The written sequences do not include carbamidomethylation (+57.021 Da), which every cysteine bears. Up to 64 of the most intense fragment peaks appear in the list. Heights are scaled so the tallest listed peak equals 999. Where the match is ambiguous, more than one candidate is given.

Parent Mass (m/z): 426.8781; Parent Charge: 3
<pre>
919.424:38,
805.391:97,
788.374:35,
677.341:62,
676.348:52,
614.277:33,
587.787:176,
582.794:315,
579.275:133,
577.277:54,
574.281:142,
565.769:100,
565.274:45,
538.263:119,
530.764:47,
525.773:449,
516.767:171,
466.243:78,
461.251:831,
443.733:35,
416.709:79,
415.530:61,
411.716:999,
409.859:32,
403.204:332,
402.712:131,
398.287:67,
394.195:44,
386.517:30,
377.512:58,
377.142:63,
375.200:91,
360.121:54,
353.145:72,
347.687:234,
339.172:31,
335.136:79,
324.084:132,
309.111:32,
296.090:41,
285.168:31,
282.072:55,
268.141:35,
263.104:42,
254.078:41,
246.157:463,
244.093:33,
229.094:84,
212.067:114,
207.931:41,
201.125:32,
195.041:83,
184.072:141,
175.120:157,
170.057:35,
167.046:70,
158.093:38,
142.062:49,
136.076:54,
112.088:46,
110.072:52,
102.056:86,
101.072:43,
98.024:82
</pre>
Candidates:
* NNEVQRYEAR - 99%
PTMs: none
Molecular formula: C52H83N19O19
Calculated mass: 1277.6113 Da
Bonds covered: 9 of 9
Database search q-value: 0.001
Stretches of unproven order: none
Labelled peaks: 411.716 = y_6++ | 461.251 = y_7++ | 246.157 = y_2+ | 525.773 = y_8++ | 403.204 = y_6-NH3++ | 582.794 = y_9++ | 347.687 = y_5++ | 516.767 = y_8-H2O++ | 175.120 = y_1+ | 574.281 = y_9-NH3++ | 402.712 = y_6-H2O++ | 538.263 = y_4+ | 212.067 = b_2-NH3+ | 805.391 = y_6-NH3+ | 375.200 = y_3+ | 102.056 = imm. E | 229.094 = b_2+ | 677.341 = y_5-NH3+ | 577.277 = QRYE internal | 136.076 = imm. Y | 112.088 = imm. R-NH3 | 101.072 = imm. Q | 158.093 = y_1-NH3+ | 244.093 = NE internal | 339.172 = y_5-NH3++ | 285.168 = QR internal

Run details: The proteins were cleaved with trypsin. The measurements used Q Exactive HF as the mass spectrometer and HCD for fragmentation.